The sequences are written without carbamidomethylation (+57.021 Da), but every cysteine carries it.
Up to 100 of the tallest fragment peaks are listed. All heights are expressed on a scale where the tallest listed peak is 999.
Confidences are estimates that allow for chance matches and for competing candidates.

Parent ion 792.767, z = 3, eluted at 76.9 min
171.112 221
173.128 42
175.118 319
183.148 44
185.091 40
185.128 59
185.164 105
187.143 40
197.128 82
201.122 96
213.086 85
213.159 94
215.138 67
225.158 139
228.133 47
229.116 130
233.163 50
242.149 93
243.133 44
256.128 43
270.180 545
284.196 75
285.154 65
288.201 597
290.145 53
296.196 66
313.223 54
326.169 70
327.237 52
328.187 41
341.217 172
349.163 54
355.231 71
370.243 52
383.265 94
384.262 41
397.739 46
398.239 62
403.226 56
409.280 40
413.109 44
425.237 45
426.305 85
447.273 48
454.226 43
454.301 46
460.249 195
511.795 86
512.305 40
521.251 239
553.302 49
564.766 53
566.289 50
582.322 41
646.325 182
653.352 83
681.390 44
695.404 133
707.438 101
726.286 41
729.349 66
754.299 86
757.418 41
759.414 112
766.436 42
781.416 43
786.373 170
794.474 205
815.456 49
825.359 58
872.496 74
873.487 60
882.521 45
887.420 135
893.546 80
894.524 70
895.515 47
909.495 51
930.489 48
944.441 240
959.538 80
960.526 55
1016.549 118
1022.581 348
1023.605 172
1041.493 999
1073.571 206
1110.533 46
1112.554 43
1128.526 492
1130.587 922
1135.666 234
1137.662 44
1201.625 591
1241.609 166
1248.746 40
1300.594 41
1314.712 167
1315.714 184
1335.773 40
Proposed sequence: IKGAPDLVVEILSPGTGYYDLR
Assignment confidence: almost certain, 99%
Alternatives: nothing close
PTMs: none
Explained intensity: 48%
Cleavages seen: 17 of 21
Neutral mass: 2375.279 Da
Residues whose order the peaks leave open: I1-A4, P5-D6
Annotation:
173.128	int(LS-CO)
175.118	y1
185.091	int(SP)
185.164	int(LV-CO)
201.122	int(LS)
213.086	int(PD)
213.159	int(LV)
215.138	int(EI-CO)
225.158	b2-NH3
229.116	int(DL)
243.133	int(EI)
256.128	int(PGT)
288.201	y2
326.169	int(PDL)
328.187	int(DLV)
370.243	b4
397.739	b8++
403.226	y3
425.237	int(PDLV)
447.273	b9++
511.795	b10++
521.251	y9++
564.766	y10++
566.289	y4
582.322	b6
695.404	b7
729.349	y5
786.373	y6
794.474	b8
815.456	b17-H2O++
887.420	y7
893.546	b9
944.441	y8
1022.581	b10
1041.493	y9
1128.526	y10
1135.666	b11
1241.609	y11
1248.746	b12
1335.773	b13
Looks chimeric with: GIVLAGGGSLLWGLDR (2+), giving b2 171.112, b3 270.180, y2 290.145, b4 383.265, b5 454.301, y4 460.249, y5 646.325, y6 759.414, y7 872.496, y9 1016.549, y10 1073.571, y11 1130.587, y12 1201.625, y13 1314.712

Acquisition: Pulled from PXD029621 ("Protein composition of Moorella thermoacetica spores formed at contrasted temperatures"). The biological source of the sample is Moorella thermoacetica ATCC 39073. Recorded for this sample: strain: ATCC 39073; material: spores; treatment: sporulation at 55 °C; medium: meat liver agar; extract: total spore protein extract. Proteins were digested with trypsin. Instrument = Exactive Plus; fragmentation = HCD.